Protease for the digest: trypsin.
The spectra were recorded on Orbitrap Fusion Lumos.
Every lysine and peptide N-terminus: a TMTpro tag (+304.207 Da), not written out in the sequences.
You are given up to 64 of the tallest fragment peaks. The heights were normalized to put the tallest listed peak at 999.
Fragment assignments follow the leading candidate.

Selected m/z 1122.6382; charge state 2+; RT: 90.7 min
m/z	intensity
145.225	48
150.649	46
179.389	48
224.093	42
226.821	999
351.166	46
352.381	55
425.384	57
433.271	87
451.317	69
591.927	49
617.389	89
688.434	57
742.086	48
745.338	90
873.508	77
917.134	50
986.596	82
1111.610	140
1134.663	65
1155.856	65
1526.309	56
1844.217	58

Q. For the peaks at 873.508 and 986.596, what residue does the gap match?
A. Gap 113.088: leucine or isoleucine (L/I), residue mass 113.084.

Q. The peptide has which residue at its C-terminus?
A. The residue is lysine (K).

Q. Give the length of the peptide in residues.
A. Its length is 15 residues.

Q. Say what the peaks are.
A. {"y1": 451.317, "y7": 1111.610, "b1": 433.271, "b3": 617.389, "b4": 688.434, "b6": 873.508, "b7": 986.596}

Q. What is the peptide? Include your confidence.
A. QLAAANIFPGDMLFK
Est. probability: 99%
Other candidates: none found

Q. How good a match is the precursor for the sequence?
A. m/z calculated: 1122.6389. Resulting error: -0.7 ppm.

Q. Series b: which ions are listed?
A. b1, b3, b4, b6 and b7.